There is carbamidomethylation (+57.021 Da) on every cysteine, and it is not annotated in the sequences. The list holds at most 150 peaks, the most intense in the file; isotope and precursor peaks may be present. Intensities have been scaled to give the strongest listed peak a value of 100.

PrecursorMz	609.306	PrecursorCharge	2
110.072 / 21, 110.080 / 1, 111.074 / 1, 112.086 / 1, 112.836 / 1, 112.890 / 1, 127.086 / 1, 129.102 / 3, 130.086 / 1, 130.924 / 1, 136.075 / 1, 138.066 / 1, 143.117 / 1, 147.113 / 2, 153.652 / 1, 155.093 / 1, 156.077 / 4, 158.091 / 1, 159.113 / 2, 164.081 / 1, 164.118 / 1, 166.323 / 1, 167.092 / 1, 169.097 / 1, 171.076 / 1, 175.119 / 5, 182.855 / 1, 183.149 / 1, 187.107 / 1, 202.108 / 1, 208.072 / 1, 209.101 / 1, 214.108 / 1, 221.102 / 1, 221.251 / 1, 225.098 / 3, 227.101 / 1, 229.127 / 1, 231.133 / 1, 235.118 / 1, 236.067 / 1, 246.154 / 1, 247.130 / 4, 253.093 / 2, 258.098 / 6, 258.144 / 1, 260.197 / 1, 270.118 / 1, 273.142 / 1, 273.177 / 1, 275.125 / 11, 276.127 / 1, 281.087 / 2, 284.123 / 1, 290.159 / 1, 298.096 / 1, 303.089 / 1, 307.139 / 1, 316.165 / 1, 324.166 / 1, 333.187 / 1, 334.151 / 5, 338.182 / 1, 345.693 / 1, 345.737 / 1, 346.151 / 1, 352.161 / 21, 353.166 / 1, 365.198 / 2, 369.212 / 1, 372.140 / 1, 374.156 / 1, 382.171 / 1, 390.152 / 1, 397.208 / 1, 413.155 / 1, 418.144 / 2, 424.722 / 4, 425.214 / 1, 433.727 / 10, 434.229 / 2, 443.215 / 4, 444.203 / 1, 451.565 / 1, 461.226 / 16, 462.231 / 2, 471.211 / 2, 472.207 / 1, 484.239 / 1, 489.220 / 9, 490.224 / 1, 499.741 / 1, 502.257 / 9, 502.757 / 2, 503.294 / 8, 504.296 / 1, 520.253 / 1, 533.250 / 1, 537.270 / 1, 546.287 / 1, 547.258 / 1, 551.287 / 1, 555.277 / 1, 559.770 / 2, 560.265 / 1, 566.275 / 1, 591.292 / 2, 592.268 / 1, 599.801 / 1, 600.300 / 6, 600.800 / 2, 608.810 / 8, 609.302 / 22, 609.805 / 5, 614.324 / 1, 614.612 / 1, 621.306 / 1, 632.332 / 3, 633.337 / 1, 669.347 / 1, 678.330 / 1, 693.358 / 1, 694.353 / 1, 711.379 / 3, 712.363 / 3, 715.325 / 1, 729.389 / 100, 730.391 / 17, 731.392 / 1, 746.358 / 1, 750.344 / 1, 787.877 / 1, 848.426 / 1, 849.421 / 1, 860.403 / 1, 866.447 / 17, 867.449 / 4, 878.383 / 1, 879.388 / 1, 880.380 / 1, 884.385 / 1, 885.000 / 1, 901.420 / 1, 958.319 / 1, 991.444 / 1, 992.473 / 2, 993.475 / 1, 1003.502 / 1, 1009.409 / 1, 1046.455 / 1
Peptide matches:
1. VDHHPEGLSAR 0.99
Modified residues: none; Chemical formula: C51H80N18O17; Theoretical neutral mass: 1216.5949 Da; Backbone bonds with an ion: 9 of 10; From protein: Probable proteasome subunit alpha type-7 (PRE10, P21242); Location: 180-190; Protein's organism: Saccharomyces cerevisiae; Specificity: one end was not made by the enzyme
Peak assignments: y1 175.119; y2 246.154; y3 333.187; y5 503.294; y6 632.332; y7 729.389; y7²⁺ 365.198; y8 866.447; y8²⁺ 433.727; y9 1003.502; y9²⁺ 502.257; y10²⁺ 559.770; b3 352.161; b4 489.220; b8²⁺ 443.215; y1-NH3 158.091; y2-NH3 229.127; y3-NH3 316.165; y6-H2O 614.324; y7-H2O 711.379; y7-NH3 712.363; y8-H2O²⁺ 424.722; y8-NH3²⁺ 425.214; b3-H2O 334.151; b4-H2O 471.211; a2 187.107; a3 324.166; a4 461.226; parent-H2O²⁺ 600.300; parent²⁺ 609.302; DH-CO internal 225.098; PE internal 227.101; HP internal 235.118; HH-CO internal 247.130; DH internal 253.093; GLS internal 258.144; HH internal 275.125; PEG internal 284.123; DHH internal 390.152; PEGL internal 397.208; PEGLS internal 484.239; PEGLSA internal 555.277; Imm-H 110.072; Imm-R-NH3 112.086; Imm-H+i 111.074; HH internal+i 276.127; b3+i 353.166; y8²⁺+i 434.229; a4+i 462.231; b4+i 490.224; y9²⁺+i 502.757; y5+i 504.296; parent-H2O²⁺+i 600.800; parent²⁺+i 609.805; y6+i 633.337; y7+i 730.391; y7+2i 731.392; y8+i 867.449

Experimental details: The biological material was derived from Saccharomyces cerevisiae. The study asks how glucose availability, via the Ras-cAMP-PKA pathway, regulates histone H3K4 trimethylation through phosphorylation of the demethylase Jhd2 by the PKA subunit Tpk2. Affinity purification-mass spectrometry of tagged Jhd2 and Tpk2 from yeast was used to find interacting proteins and to map Jhd2 phosphorylation sites (S321, S340). Sample details: material: affinity-purified protein complexes from cell lysate; medium: YPD rich medium; time: grown to OD600 1.0; extract: anti-FLAG or IgG bead affinity purification, on-bead trypsin digest. The proteins had been digested by trypsin. The instrument in this experiment was Q Exactive HF; ions were fragmented by HCD.